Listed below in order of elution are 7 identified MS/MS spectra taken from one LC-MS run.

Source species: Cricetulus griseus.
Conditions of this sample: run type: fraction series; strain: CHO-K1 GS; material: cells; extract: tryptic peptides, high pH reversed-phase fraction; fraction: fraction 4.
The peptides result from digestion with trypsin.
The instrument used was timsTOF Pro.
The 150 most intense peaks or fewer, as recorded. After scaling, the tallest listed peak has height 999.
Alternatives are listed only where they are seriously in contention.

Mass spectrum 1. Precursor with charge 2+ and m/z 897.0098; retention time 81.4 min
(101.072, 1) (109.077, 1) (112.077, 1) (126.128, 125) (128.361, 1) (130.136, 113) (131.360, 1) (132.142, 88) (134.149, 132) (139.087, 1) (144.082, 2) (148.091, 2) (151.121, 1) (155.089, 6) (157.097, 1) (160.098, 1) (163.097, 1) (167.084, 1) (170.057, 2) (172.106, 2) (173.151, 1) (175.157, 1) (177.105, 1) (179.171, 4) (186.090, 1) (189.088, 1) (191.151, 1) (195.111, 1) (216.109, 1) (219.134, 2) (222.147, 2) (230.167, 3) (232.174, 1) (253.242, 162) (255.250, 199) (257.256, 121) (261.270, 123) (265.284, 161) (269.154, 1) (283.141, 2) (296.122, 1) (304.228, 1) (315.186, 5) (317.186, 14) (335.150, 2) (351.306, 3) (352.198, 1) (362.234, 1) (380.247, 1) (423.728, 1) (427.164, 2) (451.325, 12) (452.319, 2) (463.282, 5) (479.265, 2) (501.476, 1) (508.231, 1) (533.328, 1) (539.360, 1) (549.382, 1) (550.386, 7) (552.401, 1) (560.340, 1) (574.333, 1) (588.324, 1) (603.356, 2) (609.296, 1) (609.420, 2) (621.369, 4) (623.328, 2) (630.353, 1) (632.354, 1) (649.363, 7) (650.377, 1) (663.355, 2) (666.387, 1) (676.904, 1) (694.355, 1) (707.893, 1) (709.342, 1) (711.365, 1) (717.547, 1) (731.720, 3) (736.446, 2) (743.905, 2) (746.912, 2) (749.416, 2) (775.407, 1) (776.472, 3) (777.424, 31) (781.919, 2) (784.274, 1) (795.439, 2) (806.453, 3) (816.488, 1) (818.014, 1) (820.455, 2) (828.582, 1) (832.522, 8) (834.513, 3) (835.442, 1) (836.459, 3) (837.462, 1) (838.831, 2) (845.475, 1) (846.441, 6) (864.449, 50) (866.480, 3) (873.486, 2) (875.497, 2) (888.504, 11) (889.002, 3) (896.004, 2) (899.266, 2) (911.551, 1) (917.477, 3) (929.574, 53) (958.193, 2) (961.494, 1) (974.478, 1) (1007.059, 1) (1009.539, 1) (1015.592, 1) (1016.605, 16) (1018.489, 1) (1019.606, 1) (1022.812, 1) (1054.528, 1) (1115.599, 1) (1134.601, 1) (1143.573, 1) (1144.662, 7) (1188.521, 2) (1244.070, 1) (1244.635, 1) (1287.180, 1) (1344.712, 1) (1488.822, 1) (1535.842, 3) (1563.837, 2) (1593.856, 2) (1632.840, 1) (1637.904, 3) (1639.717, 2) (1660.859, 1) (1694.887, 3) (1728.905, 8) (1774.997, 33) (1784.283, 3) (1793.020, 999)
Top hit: [+304.2071]-GTWQSPPGQVK[+304.2071]
Estimated probability: 90%
Other contenders: none in contention
From protein: Aldose reductase-related protein 2 (AKR1B8, O08782); Observed mass: 1792.005 Da
Fragment assignments: imm. Q (101.072), tag reporter (126.128), tag reporter (130.136), tag reporter (132.142), tag reporter (134.149), b1 (362.234), y1 (451.325), b2 (463.282), y2 (550.386), a3 (621.369), b3 (649.363), y10-NH3²⁺ (707.893), b4 (777.424), y5 (832.522), a5 (836.459), a5 M+1 (837.462), b5-H2O (846.441), b5 (864.449), p-NH3²⁺ (888.504), p-NH3²⁺ M+1 (889.002), y6 (929.574), b6 (961.494), y7 (1016.605), b8 (1115.599), y8 (1144.662), p (1793.020)

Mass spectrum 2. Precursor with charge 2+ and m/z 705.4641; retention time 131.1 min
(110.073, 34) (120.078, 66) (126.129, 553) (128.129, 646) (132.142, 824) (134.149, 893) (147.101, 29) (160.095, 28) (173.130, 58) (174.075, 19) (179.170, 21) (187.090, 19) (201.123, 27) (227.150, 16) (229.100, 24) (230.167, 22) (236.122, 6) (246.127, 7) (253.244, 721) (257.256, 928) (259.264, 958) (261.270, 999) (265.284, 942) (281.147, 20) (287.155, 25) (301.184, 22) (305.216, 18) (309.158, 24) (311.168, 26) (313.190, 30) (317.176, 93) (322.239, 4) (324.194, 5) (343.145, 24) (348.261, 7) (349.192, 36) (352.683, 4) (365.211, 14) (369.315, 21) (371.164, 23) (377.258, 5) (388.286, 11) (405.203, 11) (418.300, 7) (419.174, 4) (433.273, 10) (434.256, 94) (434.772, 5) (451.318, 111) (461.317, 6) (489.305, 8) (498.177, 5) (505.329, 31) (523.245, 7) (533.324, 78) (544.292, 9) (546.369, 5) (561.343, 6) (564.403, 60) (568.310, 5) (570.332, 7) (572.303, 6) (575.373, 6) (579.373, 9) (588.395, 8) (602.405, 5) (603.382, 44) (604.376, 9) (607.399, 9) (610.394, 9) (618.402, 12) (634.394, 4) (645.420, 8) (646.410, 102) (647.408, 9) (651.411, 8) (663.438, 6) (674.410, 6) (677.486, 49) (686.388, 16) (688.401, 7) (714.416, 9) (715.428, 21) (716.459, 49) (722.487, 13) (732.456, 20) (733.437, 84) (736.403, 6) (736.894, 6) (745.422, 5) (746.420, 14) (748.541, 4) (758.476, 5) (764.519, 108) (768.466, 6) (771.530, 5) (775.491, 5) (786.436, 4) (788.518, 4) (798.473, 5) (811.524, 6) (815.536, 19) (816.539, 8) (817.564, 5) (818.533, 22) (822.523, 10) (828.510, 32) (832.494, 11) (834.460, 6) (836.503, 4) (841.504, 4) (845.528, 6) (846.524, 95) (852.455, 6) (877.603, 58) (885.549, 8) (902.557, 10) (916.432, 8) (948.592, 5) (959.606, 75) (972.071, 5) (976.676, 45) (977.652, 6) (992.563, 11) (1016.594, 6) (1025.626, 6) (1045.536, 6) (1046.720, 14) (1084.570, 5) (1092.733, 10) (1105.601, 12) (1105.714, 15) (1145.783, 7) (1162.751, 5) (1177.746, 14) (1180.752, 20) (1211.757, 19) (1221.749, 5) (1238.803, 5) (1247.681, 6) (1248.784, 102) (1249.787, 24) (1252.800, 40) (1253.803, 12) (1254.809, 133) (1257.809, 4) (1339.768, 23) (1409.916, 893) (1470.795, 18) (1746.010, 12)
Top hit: [+304.2071]-EVLSLLK[+304.2071]
Estimated probability: 85%
Other contenders: none in contention
Observed mass: 1408.914 Da
Fragment assignments: tag reporter (126.129), tag reporter (128.129), tag reporter (132.142), tag reporter (134.149), whole tag (305.216), b1 (434.256), y1 (451.318), a2 (505.329), b2 (533.324), y2 (564.403), b3 (646.410), b3 M+1 (647.408), y3 (677.486), b4-H2O (715.428), b4 (733.437), y4 (764.519), a5 (818.533), b5-H2O (828.510), b5 (846.524), y5 (877.603), b6 (959.606), y6 (976.676), p (1409.916)

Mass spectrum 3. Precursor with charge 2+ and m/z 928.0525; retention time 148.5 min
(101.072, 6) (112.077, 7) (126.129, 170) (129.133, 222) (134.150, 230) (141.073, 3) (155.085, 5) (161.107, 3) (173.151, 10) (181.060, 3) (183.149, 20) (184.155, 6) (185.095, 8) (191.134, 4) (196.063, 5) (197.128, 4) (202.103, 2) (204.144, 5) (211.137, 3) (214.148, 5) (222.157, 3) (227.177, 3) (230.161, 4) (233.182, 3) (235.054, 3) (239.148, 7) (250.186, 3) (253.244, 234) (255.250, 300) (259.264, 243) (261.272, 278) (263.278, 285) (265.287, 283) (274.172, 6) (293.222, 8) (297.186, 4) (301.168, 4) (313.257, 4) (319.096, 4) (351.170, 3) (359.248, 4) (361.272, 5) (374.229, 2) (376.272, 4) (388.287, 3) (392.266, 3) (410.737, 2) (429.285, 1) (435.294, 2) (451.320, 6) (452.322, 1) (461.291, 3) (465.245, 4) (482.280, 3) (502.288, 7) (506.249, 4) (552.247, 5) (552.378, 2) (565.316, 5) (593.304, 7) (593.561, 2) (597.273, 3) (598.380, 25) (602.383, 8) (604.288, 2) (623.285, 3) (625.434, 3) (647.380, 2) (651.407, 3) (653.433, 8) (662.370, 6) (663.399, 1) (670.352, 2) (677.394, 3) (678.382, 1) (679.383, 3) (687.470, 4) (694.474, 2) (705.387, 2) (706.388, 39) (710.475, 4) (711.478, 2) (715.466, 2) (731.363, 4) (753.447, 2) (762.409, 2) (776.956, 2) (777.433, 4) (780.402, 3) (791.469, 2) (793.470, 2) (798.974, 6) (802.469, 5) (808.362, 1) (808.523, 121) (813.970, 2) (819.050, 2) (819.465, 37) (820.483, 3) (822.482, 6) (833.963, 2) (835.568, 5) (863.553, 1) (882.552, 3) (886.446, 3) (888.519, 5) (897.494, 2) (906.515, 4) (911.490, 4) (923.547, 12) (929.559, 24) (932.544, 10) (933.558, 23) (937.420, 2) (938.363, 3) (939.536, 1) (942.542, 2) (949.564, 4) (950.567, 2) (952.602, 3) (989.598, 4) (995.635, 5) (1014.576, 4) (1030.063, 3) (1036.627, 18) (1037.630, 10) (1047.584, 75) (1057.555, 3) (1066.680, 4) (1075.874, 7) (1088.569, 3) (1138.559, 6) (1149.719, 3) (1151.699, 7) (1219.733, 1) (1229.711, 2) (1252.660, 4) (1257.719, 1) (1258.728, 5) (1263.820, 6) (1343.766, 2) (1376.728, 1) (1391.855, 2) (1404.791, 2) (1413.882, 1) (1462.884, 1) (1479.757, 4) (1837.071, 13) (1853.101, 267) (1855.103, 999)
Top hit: [+304.2071]-C[+57.0215]QLILDPIFK[+304.2071]
Estimated probability: 90%
Other contenders: none in contention
Observed mass: 1854.090 Da
Fragment assignments: tag reporter (126.129), tag reporter (129.133), tag reporter (134.150), y1 (451.320), y1 M+1 (452.322), b1 (465.245), a2 (565.316), b2 (593.304), y2 (598.380), a3 (678.382), b3 (706.388), a4 (791.469), y4 (808.523), b4 (819.465), y5-NH3 (906.515), y5 (923.547), b5 (932.544), y6 (1036.627), y6 M+1 (1037.630), b6 (1047.584), y7 (1149.719), a8 (1229.711), b8 (1257.719), b9 (1404.791)

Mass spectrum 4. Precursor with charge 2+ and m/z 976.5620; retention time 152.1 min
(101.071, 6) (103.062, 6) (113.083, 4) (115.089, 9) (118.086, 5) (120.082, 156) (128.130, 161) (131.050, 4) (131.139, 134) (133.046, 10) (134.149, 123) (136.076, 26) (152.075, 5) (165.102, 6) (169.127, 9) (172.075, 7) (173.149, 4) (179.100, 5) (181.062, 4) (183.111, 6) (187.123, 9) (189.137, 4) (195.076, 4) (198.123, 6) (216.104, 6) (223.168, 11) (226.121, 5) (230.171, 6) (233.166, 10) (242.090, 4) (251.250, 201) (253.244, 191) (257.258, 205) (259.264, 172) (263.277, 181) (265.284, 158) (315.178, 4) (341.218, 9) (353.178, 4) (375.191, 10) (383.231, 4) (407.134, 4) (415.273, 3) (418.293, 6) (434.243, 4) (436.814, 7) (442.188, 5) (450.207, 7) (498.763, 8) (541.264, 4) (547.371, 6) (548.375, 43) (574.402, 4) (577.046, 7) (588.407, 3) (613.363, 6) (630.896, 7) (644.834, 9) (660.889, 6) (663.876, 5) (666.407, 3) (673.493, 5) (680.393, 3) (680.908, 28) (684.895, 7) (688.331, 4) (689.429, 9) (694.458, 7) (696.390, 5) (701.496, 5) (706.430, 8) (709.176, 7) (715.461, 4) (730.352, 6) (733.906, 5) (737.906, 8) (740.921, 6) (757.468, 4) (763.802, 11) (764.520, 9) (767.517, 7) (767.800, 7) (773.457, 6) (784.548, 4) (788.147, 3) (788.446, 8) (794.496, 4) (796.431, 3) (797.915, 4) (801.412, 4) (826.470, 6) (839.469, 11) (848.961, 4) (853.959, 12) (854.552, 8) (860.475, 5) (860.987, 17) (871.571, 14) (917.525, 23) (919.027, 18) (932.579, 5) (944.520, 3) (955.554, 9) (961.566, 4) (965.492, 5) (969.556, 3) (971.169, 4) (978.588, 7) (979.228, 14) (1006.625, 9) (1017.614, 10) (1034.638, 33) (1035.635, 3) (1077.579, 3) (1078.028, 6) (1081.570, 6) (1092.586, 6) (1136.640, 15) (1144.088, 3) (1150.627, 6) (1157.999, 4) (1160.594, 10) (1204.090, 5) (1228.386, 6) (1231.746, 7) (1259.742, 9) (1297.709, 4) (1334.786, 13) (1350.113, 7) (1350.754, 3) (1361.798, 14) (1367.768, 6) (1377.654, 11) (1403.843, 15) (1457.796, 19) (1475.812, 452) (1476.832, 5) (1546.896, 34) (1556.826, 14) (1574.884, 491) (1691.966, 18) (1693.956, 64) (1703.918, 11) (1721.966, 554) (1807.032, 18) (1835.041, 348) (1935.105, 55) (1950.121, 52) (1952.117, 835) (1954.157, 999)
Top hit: [+304.2071]-LRPLSYPQTDVFLV
Estimated probability: 99%
Other contenders: none in contention
Observed mass: 1951.109 Da
Fragment assignments: imm. Q (101.071), y1 (118.086), imm. F (120.082), tag reporter (128.130), tag reporter (131.139), tag reporter (134.149), imm. Y (136.076), b1 (418.293), int(PQTDV) (541.264), b2 (574.402), b9²⁺ (680.908), int(PQTDVF) (688.331), b4-NH3 (767.517), b4 (784.548), b5-NH3 (854.552), b5 (871.571), b6-NH3 (1017.614), b6 (1034.638), b6 M+1 (1035.635), y9 (1081.570), a8 (1231.746), b8 (1259.742), b10-H2O (1457.796), b10 (1475.812), a11 (1546.896), b11 (1574.884), a12 (1693.956), b12-H2O (1703.918), b12 (1721.966), b13 (1835.041), p (1952.117)

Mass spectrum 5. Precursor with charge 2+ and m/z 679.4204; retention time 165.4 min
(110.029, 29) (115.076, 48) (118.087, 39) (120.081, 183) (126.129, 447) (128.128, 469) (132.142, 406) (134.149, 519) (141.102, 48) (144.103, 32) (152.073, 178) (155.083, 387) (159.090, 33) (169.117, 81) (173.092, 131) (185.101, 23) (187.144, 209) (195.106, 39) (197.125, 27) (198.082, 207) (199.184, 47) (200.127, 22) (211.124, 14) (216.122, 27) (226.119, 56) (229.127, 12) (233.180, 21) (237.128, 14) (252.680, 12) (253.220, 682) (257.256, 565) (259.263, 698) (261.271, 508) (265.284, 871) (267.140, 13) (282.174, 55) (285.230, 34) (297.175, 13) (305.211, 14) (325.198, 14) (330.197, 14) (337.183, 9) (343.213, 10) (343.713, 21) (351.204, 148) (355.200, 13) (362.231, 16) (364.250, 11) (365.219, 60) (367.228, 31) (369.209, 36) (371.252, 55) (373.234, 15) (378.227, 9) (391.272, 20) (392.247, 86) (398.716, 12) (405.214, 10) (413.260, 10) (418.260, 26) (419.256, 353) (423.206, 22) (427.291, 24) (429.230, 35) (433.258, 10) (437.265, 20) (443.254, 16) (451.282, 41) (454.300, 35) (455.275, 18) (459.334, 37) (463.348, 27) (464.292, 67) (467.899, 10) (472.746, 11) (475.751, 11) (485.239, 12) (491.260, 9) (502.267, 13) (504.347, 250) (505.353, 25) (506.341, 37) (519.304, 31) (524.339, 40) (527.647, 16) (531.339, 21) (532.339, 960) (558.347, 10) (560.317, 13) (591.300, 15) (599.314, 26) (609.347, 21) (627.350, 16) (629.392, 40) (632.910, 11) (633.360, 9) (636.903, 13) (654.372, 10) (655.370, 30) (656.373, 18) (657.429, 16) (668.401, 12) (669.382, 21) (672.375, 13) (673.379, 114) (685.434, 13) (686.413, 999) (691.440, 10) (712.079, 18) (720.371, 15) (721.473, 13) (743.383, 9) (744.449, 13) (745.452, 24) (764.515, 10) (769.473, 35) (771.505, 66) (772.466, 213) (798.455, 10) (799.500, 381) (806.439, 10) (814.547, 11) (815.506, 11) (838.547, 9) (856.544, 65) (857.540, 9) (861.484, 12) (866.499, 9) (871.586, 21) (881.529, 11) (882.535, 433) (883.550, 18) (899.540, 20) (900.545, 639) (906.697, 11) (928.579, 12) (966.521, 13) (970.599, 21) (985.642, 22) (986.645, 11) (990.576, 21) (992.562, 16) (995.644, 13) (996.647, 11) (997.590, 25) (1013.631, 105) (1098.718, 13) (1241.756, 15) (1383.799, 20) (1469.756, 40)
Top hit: [+304.2071]-NIPGITLLNV
Estimated probability: 99%
Other contenders: none in contention
Observed mass: 1356.826 Da
Fragment assignments: y1 (118.087), tag reporter (126.129), tag reporter (128.128), tag reporter (132.142), tag reporter (134.149), whole tag (305.211), int(PGIT) (369.209), b1 (419.256), a2 (504.347), a2 M+1 (505.353), b2 (532.339), b3 (629.392), b4-H2O (668.401), b4-NH3 (669.382), b4 (686.413), a5 (771.505), b5 (799.500), b6-H2O (882.535), b6 (900.545), b7 (1013.631)

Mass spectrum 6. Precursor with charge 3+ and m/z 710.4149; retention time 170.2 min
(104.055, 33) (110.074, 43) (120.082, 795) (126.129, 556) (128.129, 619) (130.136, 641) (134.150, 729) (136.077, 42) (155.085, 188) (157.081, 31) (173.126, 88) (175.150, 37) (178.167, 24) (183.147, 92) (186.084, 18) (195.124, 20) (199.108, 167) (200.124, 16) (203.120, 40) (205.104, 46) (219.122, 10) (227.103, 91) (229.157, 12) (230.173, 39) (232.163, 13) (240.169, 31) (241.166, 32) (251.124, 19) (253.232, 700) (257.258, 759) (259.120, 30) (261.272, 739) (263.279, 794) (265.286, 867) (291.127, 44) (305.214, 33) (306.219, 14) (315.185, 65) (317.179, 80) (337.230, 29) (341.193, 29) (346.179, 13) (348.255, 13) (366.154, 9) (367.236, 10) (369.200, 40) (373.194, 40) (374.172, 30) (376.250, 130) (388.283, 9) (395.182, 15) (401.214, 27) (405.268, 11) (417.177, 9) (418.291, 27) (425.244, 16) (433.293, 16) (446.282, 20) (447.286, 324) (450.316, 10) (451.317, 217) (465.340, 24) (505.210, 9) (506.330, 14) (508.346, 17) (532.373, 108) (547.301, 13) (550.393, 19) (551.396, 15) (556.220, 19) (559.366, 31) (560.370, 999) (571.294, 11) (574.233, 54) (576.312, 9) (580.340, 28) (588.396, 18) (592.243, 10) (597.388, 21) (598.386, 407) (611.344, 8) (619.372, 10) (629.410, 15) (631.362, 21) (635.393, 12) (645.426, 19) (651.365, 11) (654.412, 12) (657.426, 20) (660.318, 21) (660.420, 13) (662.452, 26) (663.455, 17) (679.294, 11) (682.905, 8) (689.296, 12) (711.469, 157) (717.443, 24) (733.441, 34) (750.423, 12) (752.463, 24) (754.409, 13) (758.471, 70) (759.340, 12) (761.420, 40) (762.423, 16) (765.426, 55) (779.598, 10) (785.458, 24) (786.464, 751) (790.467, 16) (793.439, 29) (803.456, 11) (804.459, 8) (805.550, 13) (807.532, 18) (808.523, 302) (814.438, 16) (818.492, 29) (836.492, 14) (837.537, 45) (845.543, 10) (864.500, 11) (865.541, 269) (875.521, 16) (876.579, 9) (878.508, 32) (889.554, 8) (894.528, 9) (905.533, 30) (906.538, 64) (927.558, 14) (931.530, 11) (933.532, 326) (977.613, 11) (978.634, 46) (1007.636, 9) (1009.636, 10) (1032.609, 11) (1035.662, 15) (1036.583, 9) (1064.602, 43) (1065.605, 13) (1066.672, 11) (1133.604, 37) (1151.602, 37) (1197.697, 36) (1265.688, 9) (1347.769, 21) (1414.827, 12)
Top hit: [+304.2071]-AAIPEFMSLGPLFK[+304.2071]
Estimated probability: 99%
Other contenders: none in contention
Observed mass: 2128.223 Da
Fragment assignments: imm. F (120.082), tag reporter (126.129), tag reporter (128.129), tag reporter (130.136), tag reporter (134.150), int(PE-CO) (199.108), int(PE) (227.103), whole tag (305.214), whole tag M+1 (306.219), a1 (348.255), int(PEF) (374.172), b1 (376.250), b2 (447.286), y1 (451.317), int(PEFM) (505.210), a3 (532.373), b3 (560.370), int(PEFMS) (592.243), y2 (598.386), b4 (657.426), a5 (758.471), b5 (786.464), y4 (808.523), y5 (865.541), a6 (905.533), b6 (933.532), y6 (978.634), b8 (1151.602)

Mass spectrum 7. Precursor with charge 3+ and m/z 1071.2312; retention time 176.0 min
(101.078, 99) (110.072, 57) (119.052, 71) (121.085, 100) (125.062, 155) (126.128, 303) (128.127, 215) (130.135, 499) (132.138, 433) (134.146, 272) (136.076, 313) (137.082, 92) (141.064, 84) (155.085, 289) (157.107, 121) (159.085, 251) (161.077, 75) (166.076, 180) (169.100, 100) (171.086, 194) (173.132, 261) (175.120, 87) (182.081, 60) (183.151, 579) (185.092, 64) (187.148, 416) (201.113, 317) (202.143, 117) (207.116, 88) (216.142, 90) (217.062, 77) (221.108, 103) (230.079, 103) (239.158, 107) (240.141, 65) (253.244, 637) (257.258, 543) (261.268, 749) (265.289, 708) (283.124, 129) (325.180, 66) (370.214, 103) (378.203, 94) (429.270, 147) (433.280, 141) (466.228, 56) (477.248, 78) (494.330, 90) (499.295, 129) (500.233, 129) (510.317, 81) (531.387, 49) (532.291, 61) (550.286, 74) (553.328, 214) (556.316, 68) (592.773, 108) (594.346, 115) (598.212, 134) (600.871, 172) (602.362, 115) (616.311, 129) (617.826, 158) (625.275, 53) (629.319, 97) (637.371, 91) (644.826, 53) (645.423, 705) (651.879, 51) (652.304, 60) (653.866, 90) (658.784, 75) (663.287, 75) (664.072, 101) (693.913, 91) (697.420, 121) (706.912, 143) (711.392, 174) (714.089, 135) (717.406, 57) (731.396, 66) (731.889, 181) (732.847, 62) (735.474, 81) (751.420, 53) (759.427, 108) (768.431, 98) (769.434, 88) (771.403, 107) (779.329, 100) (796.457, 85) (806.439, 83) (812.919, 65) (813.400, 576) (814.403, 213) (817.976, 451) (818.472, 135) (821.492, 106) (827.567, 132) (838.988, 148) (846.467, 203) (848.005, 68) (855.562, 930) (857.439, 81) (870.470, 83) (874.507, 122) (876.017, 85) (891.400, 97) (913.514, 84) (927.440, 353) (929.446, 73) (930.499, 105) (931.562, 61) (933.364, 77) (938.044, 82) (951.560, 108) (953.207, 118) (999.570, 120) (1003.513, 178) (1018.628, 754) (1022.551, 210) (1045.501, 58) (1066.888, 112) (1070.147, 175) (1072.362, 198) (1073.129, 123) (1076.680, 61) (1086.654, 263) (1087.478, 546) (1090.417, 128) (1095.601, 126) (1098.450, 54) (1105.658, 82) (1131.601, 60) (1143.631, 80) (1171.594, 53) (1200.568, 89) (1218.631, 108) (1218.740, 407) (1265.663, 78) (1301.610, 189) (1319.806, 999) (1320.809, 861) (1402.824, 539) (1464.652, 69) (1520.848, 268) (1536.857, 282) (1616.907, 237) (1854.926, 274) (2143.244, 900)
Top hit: [+304.2071]-ILNPIYSITTDVLYTIC[+57.0215]NPC[+57.0215]GPVQR
Estimated probability: 99%
Other contenders: none in contention
Observed mass: 3210.672 Da
Fragment assignments: tag reporter (126.128), tag reporter (128.127), tag reporter (130.135), tag reporter (132.138), tag reporter (134.146), imm. Y (136.076), y1-H2O (157.107), y1 (175.120), int(LYT) (378.203), y4 (499.295), b2 (531.387), y5 (556.316), b3 (645.423), y12²⁺ (732.847), y7 (813.400), y7 M+1 (814.403), a5 (827.567), b5 (855.562), y8 (927.440), b6 (1018.628), y18-NH3²⁺ (1045.501), y9 (1087.478), b7 (1105.658), y10 (1200.568), b8 (1218.740), y11 (1301.610), b9 (1319.806), b9 M+1 (1320.809), b10-H2O (1402.824), y12 (1464.652), b12-H2O (1616.907)